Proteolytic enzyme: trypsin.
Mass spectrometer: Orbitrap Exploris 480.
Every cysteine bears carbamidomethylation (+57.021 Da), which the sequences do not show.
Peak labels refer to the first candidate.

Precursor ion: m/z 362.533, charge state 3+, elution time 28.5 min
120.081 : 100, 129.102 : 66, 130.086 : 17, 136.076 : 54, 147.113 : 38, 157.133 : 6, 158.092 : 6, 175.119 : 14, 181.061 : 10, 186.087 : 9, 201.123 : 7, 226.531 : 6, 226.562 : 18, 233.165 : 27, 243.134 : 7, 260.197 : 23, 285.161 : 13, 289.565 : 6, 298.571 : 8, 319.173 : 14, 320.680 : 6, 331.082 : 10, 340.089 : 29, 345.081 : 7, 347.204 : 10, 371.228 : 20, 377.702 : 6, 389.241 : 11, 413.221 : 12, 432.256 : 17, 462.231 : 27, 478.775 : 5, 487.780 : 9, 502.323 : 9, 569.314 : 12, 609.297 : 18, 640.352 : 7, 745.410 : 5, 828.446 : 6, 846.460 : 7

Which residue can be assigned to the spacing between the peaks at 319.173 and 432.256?
Gap 113.083: leucine or isoleucine (L/I), residue mass 113.084.

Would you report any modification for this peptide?
Modifications to report: none.

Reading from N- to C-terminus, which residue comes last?
R, that is, arginine.

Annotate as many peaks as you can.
[(120.081, "immonium F"), (158.092, "y1-NH3"), (175.119, "y1"), (233.165, "a2"), (285.161, "y5^2"), (319.173, "y3"), (320.680, "y6^2"), (377.702, "y7^2"), (413.221, "y8^2"), (432.256, "y4"), (569.314, "y5"), (640.352, "y6")]

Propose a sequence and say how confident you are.
  FLANAHIGSR (confident)
Another precursor seems to contribute: IKTNELELK, 3+, precursor 363.22. Ions: y1 147.113, y2 260.197, y3 389.241, y4 502.323, y6 745.410, b7 828.446, y7 846.460